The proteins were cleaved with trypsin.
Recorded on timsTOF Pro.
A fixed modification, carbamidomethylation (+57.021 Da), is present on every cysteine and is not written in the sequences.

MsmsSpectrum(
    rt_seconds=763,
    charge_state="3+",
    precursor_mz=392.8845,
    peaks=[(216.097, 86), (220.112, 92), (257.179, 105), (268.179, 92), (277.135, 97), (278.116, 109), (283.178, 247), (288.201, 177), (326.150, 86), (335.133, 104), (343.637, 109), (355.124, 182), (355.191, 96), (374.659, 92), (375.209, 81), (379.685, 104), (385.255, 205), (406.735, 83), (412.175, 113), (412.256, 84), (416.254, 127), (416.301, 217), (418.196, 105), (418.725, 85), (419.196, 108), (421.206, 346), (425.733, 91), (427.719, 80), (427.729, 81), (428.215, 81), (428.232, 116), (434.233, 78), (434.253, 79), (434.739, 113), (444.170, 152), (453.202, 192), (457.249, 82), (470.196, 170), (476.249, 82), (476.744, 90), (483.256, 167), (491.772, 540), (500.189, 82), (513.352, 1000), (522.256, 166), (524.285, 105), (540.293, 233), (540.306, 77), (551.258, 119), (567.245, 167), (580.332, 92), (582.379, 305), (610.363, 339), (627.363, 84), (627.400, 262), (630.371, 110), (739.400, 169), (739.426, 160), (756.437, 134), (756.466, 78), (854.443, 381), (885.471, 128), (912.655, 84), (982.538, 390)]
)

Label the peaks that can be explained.
m/z 416.301: y(3)
m/z 513.352: y(4)
m/z 257.179: y(4)^2+
m/z 627.400: y(5)
m/z 756.437: y(6)
m/z 885.471: y(7)
m/z 982.538: y(8)
m/z 491.772: y(8)^2+
m/z 540.293: y(9)^2+
m/z 421.206: b(4)
m/z 610.363: y(5)-NH3
m/z 739.400: y(6)-NH3
m/z 434.233: y(7)-H2O^2+
m/z 483.256: y(8)-NH3^2+
m/z 453.202: int. PPEE
m/z 567.245: int. PPEEN

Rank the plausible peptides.
PPPEENPLRK, 99%